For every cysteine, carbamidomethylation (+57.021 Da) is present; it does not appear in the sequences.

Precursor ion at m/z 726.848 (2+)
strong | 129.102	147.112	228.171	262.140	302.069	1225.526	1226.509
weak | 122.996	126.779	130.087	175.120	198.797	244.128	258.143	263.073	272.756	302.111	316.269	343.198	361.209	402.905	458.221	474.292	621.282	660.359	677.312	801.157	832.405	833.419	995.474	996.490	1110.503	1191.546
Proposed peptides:
  VKDDYGDGELVDK (confidence 99%)
Modifications: none
Formula: C62H97N15O25
Matched intensity: 75%
Cleavages seen: 10 of 12
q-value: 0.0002
Observed mass: 1451.681 Da
Interpreted peaks: 129.102 -> y1-H2O+, 1225.526 -> y11+, 262.140 -> y2+, 228.171 -> b2+, 147.112 -> y1+, 677.312 -> y12++, 832.405 -> y8+, 995.474 -> y9+, 343.198 -> b3+, 458.221 -> b4+, 361.209 -> y3+, 660.359 -> y6+, 621.282 -> b5+, 1191.546 -> b11+, 1110.503 -> y10+, 130.087 -> y1-NH3+, 474.292 -> y4+, 244.128 -> y2-H2O+

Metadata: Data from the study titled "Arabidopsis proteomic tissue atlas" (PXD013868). Material from Arabidopsis thaliana was analysed. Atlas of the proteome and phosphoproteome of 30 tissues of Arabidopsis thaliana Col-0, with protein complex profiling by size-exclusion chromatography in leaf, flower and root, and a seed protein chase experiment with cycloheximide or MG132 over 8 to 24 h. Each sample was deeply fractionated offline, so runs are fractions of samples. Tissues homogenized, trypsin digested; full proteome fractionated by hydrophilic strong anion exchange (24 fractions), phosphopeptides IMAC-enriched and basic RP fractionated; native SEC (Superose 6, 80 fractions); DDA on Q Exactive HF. Experimental condition: strain: Columbia-0; genotype: wild type. Proteins were cut into peptides with trypsin. Instrument and fragmentation method: Q Exactive HF, HCD.